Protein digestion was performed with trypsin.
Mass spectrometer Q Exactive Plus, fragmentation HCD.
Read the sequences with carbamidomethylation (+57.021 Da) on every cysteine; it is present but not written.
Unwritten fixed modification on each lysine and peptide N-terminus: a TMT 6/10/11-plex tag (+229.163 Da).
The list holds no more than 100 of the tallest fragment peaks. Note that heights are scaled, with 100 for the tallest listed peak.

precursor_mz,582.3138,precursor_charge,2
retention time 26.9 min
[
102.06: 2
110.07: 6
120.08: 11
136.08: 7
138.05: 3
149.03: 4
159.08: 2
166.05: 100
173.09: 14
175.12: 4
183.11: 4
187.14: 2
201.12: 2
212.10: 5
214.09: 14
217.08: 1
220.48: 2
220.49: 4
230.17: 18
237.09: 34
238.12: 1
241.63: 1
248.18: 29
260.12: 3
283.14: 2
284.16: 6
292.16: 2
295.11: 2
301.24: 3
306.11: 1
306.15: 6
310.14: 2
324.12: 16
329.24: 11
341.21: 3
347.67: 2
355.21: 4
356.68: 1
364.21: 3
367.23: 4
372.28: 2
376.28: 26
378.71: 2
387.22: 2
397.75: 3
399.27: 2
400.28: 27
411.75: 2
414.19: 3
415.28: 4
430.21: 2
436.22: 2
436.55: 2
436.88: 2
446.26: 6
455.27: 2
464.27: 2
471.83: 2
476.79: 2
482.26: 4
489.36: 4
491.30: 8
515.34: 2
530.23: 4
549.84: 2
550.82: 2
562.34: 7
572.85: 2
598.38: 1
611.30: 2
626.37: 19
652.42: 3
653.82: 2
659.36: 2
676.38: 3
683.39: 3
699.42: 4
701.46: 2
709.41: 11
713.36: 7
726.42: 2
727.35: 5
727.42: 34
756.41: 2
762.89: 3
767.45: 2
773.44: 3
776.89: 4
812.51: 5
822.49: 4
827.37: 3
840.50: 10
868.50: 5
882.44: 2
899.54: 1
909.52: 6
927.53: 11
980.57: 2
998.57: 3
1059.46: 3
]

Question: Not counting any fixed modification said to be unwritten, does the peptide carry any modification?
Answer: Yes. Reportable: oxidation on M9.

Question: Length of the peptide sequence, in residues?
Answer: Peptide length = 9 residues.

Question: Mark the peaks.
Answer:
166.05  y1
237.09  y2
727.42  b5
400.28  b2
626.37  b4
230.17  cleaved tag
324.12  y3
173.09  y2-CH4SO
927.53  b7
709.41  b5-H2O
329.24  b1
840.50  b6
909.52  b7-H2O
812.51  a6
822.49  b6-H2O
699.42  a5
183.11  int(IS-H2O)
260.12  y3-CH4SO
301.24  a1
998.57  b8
372.28  a2
159.08  int(SA)
201.12  int(IS)
102.06  E immonium
899.54  a7
598.38  a4
306.11  y3-H2O

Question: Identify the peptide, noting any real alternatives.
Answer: VAPETISAM[+15.9949] 0.99

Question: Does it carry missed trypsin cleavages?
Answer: No missed cleavages.

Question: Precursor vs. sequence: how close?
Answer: From the calculated m/z, 582.3126, an error of +2.0 ppm follows.

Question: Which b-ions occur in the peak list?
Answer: b1, b2, b4, b5, b6, b7 and b8.